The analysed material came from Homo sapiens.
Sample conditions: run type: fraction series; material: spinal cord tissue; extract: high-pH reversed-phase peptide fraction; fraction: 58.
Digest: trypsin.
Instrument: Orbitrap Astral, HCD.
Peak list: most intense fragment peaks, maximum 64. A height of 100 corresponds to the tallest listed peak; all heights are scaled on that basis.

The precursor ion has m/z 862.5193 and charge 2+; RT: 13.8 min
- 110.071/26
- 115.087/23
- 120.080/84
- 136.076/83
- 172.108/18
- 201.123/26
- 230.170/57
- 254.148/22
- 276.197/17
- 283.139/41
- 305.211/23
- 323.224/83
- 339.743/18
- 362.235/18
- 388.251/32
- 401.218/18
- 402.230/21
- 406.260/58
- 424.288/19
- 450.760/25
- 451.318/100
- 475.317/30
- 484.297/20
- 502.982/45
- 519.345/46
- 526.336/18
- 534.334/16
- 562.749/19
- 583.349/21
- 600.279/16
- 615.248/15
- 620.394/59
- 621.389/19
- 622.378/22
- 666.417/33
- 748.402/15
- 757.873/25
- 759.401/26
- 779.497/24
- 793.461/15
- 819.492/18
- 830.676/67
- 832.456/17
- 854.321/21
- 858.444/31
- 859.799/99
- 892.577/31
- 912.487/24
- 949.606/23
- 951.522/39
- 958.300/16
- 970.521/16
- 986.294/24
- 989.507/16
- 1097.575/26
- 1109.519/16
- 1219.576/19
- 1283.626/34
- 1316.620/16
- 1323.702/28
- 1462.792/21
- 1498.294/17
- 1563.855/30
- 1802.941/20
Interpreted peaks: 451.318 -> y1, 832.456 -> y4, 406.260 -> b1, 519.345 -> b2, 666.417 -> b3, 779.497 -> b4, 892.577 -> b5, 120.080 -> imm. F, 136.076 -> imm. Y, 305.211 -> whole tag
Best candidate: (+304.21)-TIFIISMYK(+304.21)
Estimated confidence: 0.99
Mods: a TMTpro tag on the N-terminus and a TMTpro tag on K9 | Monoisotopic mass: 1723.0239 Da | Precursor error: +0.1 ppm | Matched intensity: 25% | Backbone bonds with an ion: 6 of 8 | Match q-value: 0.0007 | Organism: Homo sapiens | Order not shown by the fragments: S6-Y8